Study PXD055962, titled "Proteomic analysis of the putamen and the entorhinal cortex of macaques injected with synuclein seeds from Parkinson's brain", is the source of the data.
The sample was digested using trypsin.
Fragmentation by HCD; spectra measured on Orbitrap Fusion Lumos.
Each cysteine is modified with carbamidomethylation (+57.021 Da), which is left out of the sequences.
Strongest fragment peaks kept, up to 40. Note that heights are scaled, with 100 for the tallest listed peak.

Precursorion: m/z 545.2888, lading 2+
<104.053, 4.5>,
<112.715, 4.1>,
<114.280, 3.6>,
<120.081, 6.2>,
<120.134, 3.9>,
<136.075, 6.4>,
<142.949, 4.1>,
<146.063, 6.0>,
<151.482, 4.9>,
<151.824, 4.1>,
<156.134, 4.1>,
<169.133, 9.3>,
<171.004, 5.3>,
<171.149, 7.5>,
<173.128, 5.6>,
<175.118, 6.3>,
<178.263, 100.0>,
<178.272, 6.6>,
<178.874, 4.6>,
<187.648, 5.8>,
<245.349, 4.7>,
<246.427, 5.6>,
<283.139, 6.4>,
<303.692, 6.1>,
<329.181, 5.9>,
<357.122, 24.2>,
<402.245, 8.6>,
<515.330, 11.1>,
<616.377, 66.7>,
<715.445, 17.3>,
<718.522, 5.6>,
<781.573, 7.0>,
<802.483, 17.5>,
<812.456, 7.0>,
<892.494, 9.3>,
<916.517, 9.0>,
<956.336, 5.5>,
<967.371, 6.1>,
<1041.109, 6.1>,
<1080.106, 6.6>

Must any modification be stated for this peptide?
Yes. Mods: acetylation on the N-terminus.

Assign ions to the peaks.
y1	175.118
y3	402.245
y4	515.330
y5	616.377
y6	715.445
y7	802.483
y8	916.517
b3-H2O	357.122
a1	146.063
int TLN	329.181
Imm-M	104.053

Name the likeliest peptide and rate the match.
(ac)-MNSVTLNLR - very high

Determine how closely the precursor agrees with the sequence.
The mass error is -1.6 ppm, as the calculated m/z is 545.2897.